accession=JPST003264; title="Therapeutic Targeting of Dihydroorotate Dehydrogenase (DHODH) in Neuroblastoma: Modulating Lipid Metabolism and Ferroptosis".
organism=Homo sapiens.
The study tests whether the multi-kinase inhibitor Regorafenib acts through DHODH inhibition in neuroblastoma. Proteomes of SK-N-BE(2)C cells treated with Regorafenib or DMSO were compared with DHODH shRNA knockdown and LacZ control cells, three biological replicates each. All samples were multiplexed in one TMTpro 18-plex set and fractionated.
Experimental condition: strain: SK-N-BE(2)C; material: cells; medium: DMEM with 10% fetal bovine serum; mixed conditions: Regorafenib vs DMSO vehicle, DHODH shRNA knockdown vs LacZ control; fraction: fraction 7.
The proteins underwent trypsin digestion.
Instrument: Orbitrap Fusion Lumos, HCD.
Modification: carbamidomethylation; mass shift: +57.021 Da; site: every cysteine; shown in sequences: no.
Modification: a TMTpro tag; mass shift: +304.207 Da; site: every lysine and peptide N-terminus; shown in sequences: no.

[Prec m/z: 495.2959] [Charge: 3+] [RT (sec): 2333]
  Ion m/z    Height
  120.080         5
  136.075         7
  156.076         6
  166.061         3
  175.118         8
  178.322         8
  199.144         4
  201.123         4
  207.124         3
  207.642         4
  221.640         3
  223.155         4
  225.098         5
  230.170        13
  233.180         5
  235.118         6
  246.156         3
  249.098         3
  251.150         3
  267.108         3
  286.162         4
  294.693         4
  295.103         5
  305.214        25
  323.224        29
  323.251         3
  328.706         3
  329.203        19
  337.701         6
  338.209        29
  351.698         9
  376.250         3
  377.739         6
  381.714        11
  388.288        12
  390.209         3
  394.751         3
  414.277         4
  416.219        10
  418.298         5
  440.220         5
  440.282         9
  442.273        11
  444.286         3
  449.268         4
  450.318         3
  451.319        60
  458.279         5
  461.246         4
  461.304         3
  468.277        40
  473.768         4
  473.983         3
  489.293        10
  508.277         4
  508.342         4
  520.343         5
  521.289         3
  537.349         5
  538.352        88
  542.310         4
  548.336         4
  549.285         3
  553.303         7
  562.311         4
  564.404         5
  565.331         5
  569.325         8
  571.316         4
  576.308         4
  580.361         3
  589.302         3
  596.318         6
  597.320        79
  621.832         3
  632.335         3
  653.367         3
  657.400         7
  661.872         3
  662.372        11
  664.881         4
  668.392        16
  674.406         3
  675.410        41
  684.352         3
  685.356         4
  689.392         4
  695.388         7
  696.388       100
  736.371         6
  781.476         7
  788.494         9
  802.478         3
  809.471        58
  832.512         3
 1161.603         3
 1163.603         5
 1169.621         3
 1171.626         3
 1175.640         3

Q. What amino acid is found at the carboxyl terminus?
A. Residue: lysine (K).

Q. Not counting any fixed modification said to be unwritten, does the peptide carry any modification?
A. No, none.

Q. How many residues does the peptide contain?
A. It contains 7 residues.

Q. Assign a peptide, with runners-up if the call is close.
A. YEVIHSK - 0.99

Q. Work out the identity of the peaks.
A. imm(Y) (136.08), IH-CO internal (223.16), HS internal (225.10), IH internal (251.15), tag ion (305.21), y3-H2O++ (329.20), y3++ (338.21), y4++ (394.75), a1 (440.28), y5++ (444.29), y1 (451.32), b1 (468.28), b5++ (473.77), parent-H2O+++ (489.29), b6-H2O++ (508.28), y2-H2O (520.34), y2 (538.35), a2 (569.33), b2 (597.32), y3-H2O (657.40), a3 (668.39), y3 (675.41), b3 (696.39), a4 (781.48), y4 (788.49), b4 (809.47)

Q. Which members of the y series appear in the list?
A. y1, y2, y3, y4 and y5.

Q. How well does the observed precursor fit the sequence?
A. The theoretical m/z is 495.2970, which gives an error of -2.2 ppm.